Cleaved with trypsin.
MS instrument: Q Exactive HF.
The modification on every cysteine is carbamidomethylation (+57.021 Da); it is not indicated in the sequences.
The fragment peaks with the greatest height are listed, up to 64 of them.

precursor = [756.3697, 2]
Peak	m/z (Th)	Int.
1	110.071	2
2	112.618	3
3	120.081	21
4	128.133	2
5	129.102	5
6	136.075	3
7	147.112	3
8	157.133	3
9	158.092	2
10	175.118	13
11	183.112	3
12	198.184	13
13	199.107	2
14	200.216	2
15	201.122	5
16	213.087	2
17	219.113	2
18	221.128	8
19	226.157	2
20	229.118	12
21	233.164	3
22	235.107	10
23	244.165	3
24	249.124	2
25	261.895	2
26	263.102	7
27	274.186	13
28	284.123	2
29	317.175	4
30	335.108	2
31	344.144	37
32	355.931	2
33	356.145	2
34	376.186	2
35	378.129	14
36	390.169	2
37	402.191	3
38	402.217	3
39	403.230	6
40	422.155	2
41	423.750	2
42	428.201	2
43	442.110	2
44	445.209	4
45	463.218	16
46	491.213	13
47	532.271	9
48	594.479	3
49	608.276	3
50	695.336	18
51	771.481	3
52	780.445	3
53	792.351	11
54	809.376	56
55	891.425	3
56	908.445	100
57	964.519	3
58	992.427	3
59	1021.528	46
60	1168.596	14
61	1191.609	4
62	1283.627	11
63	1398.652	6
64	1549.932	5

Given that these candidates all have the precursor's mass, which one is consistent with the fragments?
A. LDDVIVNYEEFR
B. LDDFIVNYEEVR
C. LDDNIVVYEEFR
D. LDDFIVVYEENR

Candidate B: LDDFIVNYEEVR.

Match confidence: 0.99
Ion assignments: imm(F) 120.081; imm(Y) 136.075; y1-NH3 158.092; y1 175.118; a2 201.122; b2 229.118; DF-CO internal 235.107; DF internal 263.102; y2 274.186; b3 344.144; DFI internal 376.186; DDF internal 378.129; y3 403.230; YEE internal 422.155; a4 463.218; b4 491.213; y4 532.271; y5 695.336; y6-NH3 792.351; y6 809.376; y7-NH3 891.425; y7 908.445; y8 1021.528; y9 1168.596; y10 1283.627; y11 1398.652